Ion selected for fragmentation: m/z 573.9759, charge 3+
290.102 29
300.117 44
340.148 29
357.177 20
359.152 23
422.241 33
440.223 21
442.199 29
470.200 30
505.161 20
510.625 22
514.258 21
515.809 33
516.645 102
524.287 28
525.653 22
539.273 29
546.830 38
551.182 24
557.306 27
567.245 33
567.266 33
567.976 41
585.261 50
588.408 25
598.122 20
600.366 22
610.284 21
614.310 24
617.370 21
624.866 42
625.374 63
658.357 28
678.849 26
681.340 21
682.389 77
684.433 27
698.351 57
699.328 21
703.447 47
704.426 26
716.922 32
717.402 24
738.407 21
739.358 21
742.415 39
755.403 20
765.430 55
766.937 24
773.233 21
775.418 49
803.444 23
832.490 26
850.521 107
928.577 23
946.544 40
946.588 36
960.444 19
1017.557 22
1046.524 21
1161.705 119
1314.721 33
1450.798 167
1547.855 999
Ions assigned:
| m/z | ion |
|---|---|
| 588.408 | y_5 |
| 703.447 | y_6 |
| 850.521 | y_7 |
| 1161.705 | y_10 |
| 624.866 | y_11 2+ |
| 682.389 | y_12 2+ |
| 1450.798 | y_13 |
| 1547.855 | y_14 |
| 357.177 | b_4 |
| 832.490 | y_7-H2O |
| 946.588 | y_8-NH3 |
| 717.402 | y_13-NH3 2+ |
| 765.430 | y_14-H2O 2+ |
| 678.849 | b_13-NH3 2+ |
| 567.976 | p-H2O 3+ |
| 290.102 | int(SDS) |
| 585.261 | int(PSDSPT) |
Interpretation: ATPSDSPTIFDKIISK, 0.90
PTMs: none
Chemical formula: C77H126N18O26
Calculated monoisotopic mass: 1718.9091 Da
Mass error: -1.9 ppm
Intensity explained: 57%
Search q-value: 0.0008

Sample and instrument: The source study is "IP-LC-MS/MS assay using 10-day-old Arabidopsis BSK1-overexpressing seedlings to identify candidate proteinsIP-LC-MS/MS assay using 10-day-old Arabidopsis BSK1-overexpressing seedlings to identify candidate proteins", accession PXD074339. organism=Arabidopsis thaliana. The sample was digested using trypsin. Instrument = timsTOF Pro; fragmentation = CID.